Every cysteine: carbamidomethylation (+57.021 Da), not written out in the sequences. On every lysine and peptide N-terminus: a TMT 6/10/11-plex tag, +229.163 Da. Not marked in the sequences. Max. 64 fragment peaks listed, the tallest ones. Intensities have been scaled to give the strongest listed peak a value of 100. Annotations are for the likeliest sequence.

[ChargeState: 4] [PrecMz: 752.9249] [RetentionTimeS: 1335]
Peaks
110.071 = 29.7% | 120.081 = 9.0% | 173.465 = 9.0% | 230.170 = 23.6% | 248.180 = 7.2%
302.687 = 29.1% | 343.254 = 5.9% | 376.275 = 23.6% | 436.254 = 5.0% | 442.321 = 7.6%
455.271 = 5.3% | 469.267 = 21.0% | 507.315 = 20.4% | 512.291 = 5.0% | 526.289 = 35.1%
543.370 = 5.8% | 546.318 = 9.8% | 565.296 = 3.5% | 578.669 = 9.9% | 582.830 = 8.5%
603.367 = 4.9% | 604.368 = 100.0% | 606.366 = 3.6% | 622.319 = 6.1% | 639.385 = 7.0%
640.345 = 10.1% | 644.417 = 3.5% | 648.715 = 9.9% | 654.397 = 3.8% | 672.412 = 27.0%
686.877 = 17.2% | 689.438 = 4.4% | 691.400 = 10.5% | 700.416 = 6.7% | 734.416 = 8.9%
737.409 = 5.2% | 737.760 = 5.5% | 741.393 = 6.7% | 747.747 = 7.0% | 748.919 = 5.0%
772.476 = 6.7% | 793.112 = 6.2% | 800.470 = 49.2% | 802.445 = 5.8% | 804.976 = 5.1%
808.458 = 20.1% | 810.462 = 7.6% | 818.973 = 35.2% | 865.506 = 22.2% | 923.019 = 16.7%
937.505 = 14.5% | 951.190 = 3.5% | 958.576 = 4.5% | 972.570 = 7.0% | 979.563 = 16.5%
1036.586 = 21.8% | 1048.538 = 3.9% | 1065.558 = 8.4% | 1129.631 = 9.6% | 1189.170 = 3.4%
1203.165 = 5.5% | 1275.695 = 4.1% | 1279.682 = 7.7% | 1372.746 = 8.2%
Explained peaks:
ion	m/z
immonium H	110.07
immonium F	120.08
whole tag	230.17
y3 2+	302.69
b1	343.25
y1	376.28
int. PPIQ	436.25
b2	442.32
b6 2+	469.27
y2	507.32
b7 2+	526.29
b3	543.37
b10 3+	546.32
int. PPIQE	565.30
b11 3+	578.67
b8 2+	582.83
y3	604.37
int. PPIQEG	622.32
b9 2+	640.35
a4	644.42
b13 3+	648.72
b4-H2O	654.40
b4	672.41
y10 2+	686.88
b14 3+	691.40
int. NIDK	700.42
b15 3+	734.42
a5	772.48
b5	800.47
b17 3+	802.45
y5	808.46
b10-NH3 2+	810.46
b10 2+	818.97
y11 2+	865.51
y12 2+	923.02
y6	937.51
b13 2+	972.57
y13 2+	979.56
y7-NH3	1048.54
y7	1065.56
b16 2+	1129.63
b17 2+	1203.17
y9	1275.70
b9	1279.68
y10	1372.75
Suggested sequence: IVTEQHNIDKPPIQEGFPMK, 99%
Modifications: only the fixed ones
Calculated monoisotopic mass: 3007.6773 Da
Error: -2.3 ppm
Cleavages seen: 18 of 19
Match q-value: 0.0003
Protein's organism: Chaetomium thermophilum
Measured neutral mass: 3007.670 Da
Order taken from the database: P12-I13

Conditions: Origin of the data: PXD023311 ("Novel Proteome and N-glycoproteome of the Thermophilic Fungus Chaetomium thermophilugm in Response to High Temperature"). Origin (species): Thermochaetoides thermophila. The study asks how the thermophilic fungus Chaetomium thermophilum adapts to high temperature. Mycelia grown for 3 days at the minimum, optimum and maximum growth temperatures (30, 50 and 55 °C) were compared by TMT-labelled quantitative proteomics and HILIC-enriched N-glycoproteomics. Recorded for this sample: strain: CGMCC 3.17990; material: mycelium; medium: CCM medium; time: 3 days growth; temperature: 30, 50 and 55 °C mixed in one TMT set; fraction: 8. The digestion used trypsin. Fragmentation was carried out by HCD, with Q Exactive Plus as the instrument.